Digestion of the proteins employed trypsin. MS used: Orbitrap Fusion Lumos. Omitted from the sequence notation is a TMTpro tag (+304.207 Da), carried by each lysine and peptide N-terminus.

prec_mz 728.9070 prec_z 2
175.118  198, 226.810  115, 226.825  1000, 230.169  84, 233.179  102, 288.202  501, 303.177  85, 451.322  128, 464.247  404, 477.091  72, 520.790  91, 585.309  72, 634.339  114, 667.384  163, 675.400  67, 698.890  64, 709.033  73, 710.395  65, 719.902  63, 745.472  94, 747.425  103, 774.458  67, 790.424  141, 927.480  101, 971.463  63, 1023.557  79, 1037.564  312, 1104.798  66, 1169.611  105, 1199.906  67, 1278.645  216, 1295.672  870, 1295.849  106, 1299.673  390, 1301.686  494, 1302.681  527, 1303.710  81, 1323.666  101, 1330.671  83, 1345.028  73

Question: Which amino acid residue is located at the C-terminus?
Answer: Arginine, written R.

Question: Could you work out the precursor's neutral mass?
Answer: M = (m/z − 1.00728) × 2 = 1455.799 Da.

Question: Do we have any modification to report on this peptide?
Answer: No.

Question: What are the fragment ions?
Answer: 175.12: y1 +R, 288.20: y2 +L, 710.40: y6, 1023.56: y9 +AEI, 634.34: b3 +EAE, 747.43: b4 +I, 1169.61: b8, 585.31: b8 2+, 719.90: p-H2O 2+

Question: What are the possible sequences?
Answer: EAEIHGIDLR (confidence 98%)

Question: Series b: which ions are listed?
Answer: b3, b4 and b8.

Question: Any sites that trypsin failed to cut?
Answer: Missed cleavages: none.

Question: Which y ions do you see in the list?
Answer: y1, y2, y6 and y9.

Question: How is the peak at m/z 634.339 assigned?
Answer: Peak at m/z 634.339, assigned b3: the first 3 residues (EAE), charge 1+.